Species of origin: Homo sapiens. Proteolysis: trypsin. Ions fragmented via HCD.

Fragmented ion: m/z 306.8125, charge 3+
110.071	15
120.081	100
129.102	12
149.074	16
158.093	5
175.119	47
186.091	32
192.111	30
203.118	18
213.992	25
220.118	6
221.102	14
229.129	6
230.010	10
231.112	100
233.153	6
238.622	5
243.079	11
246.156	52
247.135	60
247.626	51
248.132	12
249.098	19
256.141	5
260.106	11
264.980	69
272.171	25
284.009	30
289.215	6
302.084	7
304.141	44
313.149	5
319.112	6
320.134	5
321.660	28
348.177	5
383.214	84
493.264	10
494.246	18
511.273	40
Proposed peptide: EFMQHAR
Estimated confidence: 0.99
Other candidates: none
Mods: none; Calculated monoisotopic mass: 917.4178 Da; Intensity explained: 48%; Bond coverage: 5 of 6; Source protein: Large ribosomal subunit protein mL45 (MRPL45, Q9BRJ2); Protein positions: 55-61; Organism: Homo sapiens; Stretches of unproven order: E1-F2
Interpreted peaks:
mz,ion
110.071,imm. H
120.081,imm. F
158.093,y1-NH3
175.119,y1
192.111,y3²⁺
229.129,y2-NH3
246.156,y2
247.626,y4-NH3²⁺
256.141,y4²⁺
260.106,int. MQ
313.149,y5-NH3²⁺
321.660,y5²⁺
383.214,y3
493.264,y4-H2O
494.246,y4-NH3
511.273,y4